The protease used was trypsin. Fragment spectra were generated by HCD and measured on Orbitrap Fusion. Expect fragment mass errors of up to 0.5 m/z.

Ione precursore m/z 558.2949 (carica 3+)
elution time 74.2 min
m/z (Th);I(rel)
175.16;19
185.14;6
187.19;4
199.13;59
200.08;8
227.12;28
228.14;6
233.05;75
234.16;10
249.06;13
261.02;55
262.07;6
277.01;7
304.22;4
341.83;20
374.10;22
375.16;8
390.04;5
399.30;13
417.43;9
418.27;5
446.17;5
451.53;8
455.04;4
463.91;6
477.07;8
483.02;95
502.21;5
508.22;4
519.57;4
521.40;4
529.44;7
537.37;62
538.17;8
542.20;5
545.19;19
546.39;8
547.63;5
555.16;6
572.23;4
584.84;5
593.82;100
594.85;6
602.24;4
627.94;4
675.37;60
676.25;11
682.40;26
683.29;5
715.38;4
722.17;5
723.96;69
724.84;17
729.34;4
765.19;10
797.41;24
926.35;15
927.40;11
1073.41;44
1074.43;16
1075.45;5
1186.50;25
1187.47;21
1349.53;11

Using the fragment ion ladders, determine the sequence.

A neutral mass of 1671.863 Da follows from the precursor at m/z 558.2949 with charge 3+.

With water plus a proton (19.018) as the starting point, the y ladder from the C-terminus reads:
y1 175.16: +156.14 = R
y2 304.22: +129.06 = E
y4 545.19: +240.97 = a gap consistent with K/Q + L/I
y5 682.40: +137.21 = H
y6 797.41: +115.01 = D
y7 926.35: +128.94 = E
y8 1073.41: +147.06 = F
y9 1186.50: +113.09 = L/I
y10 1349.53: +163.03 = Y
Remaining mass between the last y ion and MH+: 323.34 = a gap consistent with C(+57.02) + Y, or H + W

Partial sequence: {323.34}YLFEDH{240.97}ER. L stands for leucine or isoleucine, which have the same mass.

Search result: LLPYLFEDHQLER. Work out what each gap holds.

323.34 = LLP (calculated 323.221)
240.97 = QL (calculated 241.143)
The peptide's calculated mass is 1671.862 Da.

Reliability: confident, 99%
Labelled peaks: y1 (175.16), y2 (304.22), y4 (545.19), y5 (682.40), y5(2+) (341.83), y6 (797.41), y6(2+) (399.30), y7 (926.35), y7(2+) (463.91), y8 (1073.41), y8(2+) (537.37), y9 (1186.50), y9(2+) (593.82), y10 (1349.53), y10(2+) (675.37), y11(2+) (723.96), y11(3+) (483.02), b2 (227.12), b6(2+) (374.10), y9-H2O(2+) (584.84), b6-H2O (729.34), a2 (199.13), y4 13C (546.39), y5 13C (683.29), y7 13C (927.40), y8 13C (1074.43), y9 13C (1187.47)